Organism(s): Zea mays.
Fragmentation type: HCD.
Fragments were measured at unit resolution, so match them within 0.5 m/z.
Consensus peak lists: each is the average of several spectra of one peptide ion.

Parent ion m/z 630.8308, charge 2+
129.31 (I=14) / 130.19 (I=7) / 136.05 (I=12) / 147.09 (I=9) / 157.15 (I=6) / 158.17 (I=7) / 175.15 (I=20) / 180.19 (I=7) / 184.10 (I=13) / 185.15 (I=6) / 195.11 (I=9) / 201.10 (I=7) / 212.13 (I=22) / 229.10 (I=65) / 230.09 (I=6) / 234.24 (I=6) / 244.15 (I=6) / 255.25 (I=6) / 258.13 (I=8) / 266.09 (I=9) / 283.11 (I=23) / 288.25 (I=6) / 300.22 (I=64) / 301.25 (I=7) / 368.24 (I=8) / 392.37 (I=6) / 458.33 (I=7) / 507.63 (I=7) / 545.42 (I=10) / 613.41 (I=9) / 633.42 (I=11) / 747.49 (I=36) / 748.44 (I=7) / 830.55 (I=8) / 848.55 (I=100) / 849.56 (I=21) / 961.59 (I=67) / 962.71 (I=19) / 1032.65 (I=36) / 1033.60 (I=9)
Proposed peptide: NNALTDSSGLIR (firm, 99%)
Molecular formula: C51H89N17O20
Explained intensity: 76%
Order not shown by the fragments: D6-S7, G9-L10
Marked peaks: 157.15 [y1-H2O]; 158.17 [y1-NH3]; 175.15 [y1]; 201.10 [a2]; 212.13 [b2-NH3]; 229.10 [b2]; 283.11 [b3-NH3]; 288.25 [y2]; 300.22 [b3]; 458.33 [y4]; 545.42 [y5]; 747.49 [y7]; 748.44 [y7 iso1]; 830.55 [y8-H2O]; 848.55 [y8]; 849.56 [y8 iso1]; 961.59 [y9]; 962.71 [y9 iso1]; 1032.65 [y10]; 1033.60 [y10 iso1]